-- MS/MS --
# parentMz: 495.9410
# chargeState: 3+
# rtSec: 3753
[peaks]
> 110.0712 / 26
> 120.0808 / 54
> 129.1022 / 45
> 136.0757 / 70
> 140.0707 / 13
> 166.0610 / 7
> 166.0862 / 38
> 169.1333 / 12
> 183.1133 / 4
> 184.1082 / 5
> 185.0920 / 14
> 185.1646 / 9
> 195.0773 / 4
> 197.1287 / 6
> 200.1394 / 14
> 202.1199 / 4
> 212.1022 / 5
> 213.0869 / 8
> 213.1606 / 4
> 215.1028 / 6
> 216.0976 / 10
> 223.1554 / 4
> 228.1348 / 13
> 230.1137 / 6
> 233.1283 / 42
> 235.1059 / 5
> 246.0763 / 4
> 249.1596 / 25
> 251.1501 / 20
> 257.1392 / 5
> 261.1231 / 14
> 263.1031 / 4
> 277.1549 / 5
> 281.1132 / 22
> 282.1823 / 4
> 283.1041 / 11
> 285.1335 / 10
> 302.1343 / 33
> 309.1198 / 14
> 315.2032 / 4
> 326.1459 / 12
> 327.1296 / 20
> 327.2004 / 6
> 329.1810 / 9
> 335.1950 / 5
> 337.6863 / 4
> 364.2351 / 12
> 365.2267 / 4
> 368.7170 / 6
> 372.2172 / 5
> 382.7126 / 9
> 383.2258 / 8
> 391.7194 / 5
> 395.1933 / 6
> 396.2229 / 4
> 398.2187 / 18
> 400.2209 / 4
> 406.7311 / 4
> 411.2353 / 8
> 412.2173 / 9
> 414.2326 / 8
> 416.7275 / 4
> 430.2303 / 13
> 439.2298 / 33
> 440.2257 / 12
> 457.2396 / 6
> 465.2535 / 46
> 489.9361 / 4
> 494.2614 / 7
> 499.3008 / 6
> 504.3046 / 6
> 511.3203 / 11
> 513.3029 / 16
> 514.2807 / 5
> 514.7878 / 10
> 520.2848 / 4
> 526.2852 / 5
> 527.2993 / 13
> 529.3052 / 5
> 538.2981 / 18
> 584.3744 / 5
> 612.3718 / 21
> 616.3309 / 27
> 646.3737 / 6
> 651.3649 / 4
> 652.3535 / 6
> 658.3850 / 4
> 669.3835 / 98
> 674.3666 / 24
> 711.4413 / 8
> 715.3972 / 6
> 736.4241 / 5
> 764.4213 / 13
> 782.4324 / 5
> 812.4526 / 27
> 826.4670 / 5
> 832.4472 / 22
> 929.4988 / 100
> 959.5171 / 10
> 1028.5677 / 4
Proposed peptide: YLIHFPVSVKPGE (0.99)
Modifications: none
Matched intensity: 29%
Bonds covered: 8 of 12
Neutral mass: 1484.801 Da
Stretches of unproven order: Y1-L2, I3-H4, P11-E13
Matched peaks:
110.0712  Imm-H
120.0808  Imm-F
136.0757  Imm-Y
249.1596  a2
277.1549  b2
302.1343  y3
315.2032  internal SVK
337.6863  b5++
364.2351  internal LIH
398.2187  y8-NH3++
406.7311  y8++
412.2173  y4-H2O
430.2303  y4
489.9361  p-H2O+++
499.3008  a4
527.2993  b4
529.3052  y5
616.3309  y6
646.3737  a5
674.3666  b5
715.3972  y7
812.4526  y8
959.5171  y9

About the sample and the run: Organisms in this study: Escherichia coli and Homo sapiens. The sample: strain: A549; material: cells. Was there a digestion step? No, the peptides were measured without protease treatment. Mass spectrometer Orbitrap Exploris 480, fragmentation HCD.